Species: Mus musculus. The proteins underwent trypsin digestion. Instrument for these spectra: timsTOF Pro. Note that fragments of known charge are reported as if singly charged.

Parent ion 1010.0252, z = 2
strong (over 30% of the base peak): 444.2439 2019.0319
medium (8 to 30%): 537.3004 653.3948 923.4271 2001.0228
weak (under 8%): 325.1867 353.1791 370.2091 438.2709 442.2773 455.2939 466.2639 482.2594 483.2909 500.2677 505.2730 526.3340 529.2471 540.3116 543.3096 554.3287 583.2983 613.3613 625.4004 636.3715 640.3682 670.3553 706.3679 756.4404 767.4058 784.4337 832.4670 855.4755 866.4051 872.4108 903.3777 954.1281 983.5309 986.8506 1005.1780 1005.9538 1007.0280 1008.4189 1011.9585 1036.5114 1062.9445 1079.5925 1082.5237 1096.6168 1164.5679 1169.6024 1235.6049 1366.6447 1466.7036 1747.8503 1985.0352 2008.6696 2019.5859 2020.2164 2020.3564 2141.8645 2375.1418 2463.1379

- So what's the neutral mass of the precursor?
  Neutral mass = 2 × (m/z − 1.00728) = 2018.036 Da.

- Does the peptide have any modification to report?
  Yes, record carbamidomethylation on C13.

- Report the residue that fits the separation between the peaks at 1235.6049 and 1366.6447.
  Gap of 131.0398 observed, consistent with residue mass 131.0405 for methionine (M).

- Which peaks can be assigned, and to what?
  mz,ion
444.2439,y4
543.3096,y5
706.3679,y6
866.4051,y7
923.4271,y8
1036.5114,y9
1164.5679,y10
1235.6049,y11
1366.6447,y12
370.2091,b4
483.2909,b5
554.3287,b6
653.3948,b7
784.4337,b8
855.4755,b9
983.5309,b10
1096.6168,b11
353.1791,b4-NH3
466.2639,b5-NH3
537.3004,b6-NH3
636.3715,b7-NH3
767.4058,b8-NH3
1079.5925,b11-NH3
455.2939,a5
526.3340,a6
625.4004,a7
756.4404,a8
2019.0319,prec

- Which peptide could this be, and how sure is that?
  QAGLLAVMAQLGC(cam)YVPAEK [99%]